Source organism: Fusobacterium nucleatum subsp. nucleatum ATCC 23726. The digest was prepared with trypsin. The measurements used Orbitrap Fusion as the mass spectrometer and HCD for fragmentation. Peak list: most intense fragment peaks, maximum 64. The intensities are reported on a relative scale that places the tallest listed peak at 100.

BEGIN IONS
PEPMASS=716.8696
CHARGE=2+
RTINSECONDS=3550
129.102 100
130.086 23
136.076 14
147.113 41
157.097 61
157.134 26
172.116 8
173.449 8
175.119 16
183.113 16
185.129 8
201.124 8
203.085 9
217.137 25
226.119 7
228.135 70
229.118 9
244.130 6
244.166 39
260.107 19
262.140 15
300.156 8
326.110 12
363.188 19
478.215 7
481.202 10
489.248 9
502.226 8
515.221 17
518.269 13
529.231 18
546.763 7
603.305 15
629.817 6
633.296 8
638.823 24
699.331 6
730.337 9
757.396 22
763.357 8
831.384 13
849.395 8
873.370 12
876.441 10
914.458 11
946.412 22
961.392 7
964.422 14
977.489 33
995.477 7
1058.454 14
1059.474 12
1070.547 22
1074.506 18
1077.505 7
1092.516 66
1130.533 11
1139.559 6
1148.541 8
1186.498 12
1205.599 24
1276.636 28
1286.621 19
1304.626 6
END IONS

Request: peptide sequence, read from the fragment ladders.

A neutral mass of 1431.725 Da follows from the precursor at m/z 716.8696 with charge 2+.

y series read C-terminus first; origin at water plus a proton (19.018):
y1 147.113: +128.095 = K
y2 262.140: +115.027 = D
y3 363.188: +101.048 = T
y4 478.215: +115.027 = D
y6 763.357: +285.142 = a gap that may be E + R, or V + W (this step gives no order)
y7 876.441: +113.084 = L/I
y8 977.489: +101.048 = T
y9 1092.516: +115.027 = a gap consistent with D
y10 1205.599: +113.083 = L/I
y11 1276.636: +71.037 = A
Gap between the last y ion and the whole peptide (MH+): 156.10 = a gap that may be R, or G + V (this step gives no order)

Stepping through the b ions from the N-terminus, beginning from a proton (1.007):
b(n) 157.097: +156.090 = a gap that may be R, or G + V (this step gives no order)
b(n) 228.135: +71.038 = A
b(n) 1070.547: +842.412 = residues left unassigned
b(n) 1286.621: +216.074 = a gap that may be D + T, or E + S (this step gives no order)
Step from the last b ion to MH+ less water: 128.10 = K

These steps get as far as (156.090 Da)AL(115.027 Da)TL(285.142 Da)DTDK, leaving the gaps open. Each L may be isoleucine.

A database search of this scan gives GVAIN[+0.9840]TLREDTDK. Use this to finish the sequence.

156.090 = GV (calculated 156.090)
115.027 = N[+0.9840] (calculated 115.027)
285.142 = RE (calculated 285.144)
Calculated mass 1431.721 Da; observed 1431.725 Da.

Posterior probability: 0.99
Ion assignments:
147.113	y1
262.140	y2
363.188	y3
478.215	y4
763.357	y6
876.441	y7
977.489	y8
489.248	y8++
1092.516	y9
546.763	y9++
1205.599	y10
603.305	y10++
1276.636	y11
638.823	y11++
157.097	b2
228.135	b3
1070.547	b10
1286.621	b12
130.086	y1-NH3
244.130	y2-H2O
1074.506	y9-H2O
629.817	y11-H2O++
129.102	a2
157.134	internal-AI-CO
185.129	internal-AI
201.124	internal-IN[+0.9840]-CO
229.118	internal-IN[+0.9840]
300.156	internal-AIN[+0.9840]
502.226	internal-REDT